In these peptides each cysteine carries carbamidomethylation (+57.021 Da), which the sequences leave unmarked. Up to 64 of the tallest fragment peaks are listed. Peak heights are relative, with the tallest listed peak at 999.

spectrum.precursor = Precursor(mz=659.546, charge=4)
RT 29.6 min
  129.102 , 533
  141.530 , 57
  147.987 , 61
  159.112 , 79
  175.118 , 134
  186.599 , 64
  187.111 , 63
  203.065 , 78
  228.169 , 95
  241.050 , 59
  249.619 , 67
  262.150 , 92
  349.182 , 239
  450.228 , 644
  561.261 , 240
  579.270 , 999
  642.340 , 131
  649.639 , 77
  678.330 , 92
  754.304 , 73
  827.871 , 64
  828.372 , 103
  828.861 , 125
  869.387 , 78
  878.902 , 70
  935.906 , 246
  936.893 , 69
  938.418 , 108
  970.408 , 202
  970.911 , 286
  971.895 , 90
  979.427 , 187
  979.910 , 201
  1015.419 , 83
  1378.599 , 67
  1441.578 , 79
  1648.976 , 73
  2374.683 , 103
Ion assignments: 175.118 (y1+ +R), 262.150 (y2+ +S), 349.182 (y3+ +S), 450.228 (y4+ +T), 579.270 (y5+ +E), 678.330 (y6+ +V), 203.065 (b2+ +SD), 1015.419 (b9+), 827.871 (b14++), 935.906 (b16++ +TD), 979.427 (b17++ +S), 561.261 (y5-H2O+), 869.387 (b15-H2O++), 970.408 (b17-H2O++), 970.911 (b17-NH3++), 228.169 (internal VK), 828.372 (b14++ isotope)
Assignment: SDVKPEDEDIIHM[Oxidation]ETDSVETSSR (90%)
Mods: oxidation on M13; Share of listed intensity explained: 63%; Backbone bonds with an ion: 10 of 22; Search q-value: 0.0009; Organism: Caenorhabditis elegans

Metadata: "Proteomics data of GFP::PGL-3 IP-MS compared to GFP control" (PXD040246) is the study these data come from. Taxon: Caenorhabditis elegans. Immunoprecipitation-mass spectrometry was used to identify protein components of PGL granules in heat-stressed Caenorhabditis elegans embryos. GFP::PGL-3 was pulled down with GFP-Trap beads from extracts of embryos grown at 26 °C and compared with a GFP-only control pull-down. Conditions of this sample: material: embryos; treatment: heat stress (26 °C); extract: GFP-Trap immunoprecipitation. Peptides were generated by digestion with trypsin. Measured on Orbitrap Exploris 480 (HCD).